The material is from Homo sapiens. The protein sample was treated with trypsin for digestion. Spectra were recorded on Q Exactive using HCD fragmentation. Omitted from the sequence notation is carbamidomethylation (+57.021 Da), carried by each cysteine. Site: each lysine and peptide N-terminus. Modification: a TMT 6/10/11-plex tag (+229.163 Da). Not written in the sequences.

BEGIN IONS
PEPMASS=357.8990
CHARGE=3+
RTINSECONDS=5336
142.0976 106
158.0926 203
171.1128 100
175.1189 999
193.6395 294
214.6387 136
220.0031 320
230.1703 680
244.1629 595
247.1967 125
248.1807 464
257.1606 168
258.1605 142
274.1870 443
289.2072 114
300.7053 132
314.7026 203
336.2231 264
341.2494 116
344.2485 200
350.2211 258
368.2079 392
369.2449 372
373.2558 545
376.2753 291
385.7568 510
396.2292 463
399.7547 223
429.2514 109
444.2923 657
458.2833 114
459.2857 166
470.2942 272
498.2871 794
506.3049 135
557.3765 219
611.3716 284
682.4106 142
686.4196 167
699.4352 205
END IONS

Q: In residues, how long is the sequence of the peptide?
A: The peptide has 7 residues.

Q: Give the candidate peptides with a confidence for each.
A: RELAVVR (confidence 99%)

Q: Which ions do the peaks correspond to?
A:
- y1-NH3, 158.0926
- int(AV), 171.1128
- y1, 175.1189
- b1 2+, 193.6395
- intact tag, 230.1703
- y2-NH3, 257.1606
- b2 2+, 258.1605
- y2, 274.1870
- b3 2+, 314.7026
- b4 2+, 350.2211
- y3, 373.2558
- b5 2+, 399.7547
- y4, 444.2923
- b2-NH3, 498.2871
- y5, 557.3765
- b3-NH3, 611.3716
- b4-NH3, 682.4106
- y6, 686.4196
- b4, 699.4352

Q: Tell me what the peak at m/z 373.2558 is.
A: Assignment for m/z 373.2558: y3, i.e. the last 3 residues (VVR), charge 1+.

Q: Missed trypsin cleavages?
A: Total missed: 1 (after R1).

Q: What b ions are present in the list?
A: b1, b2, b3, b4 and b5.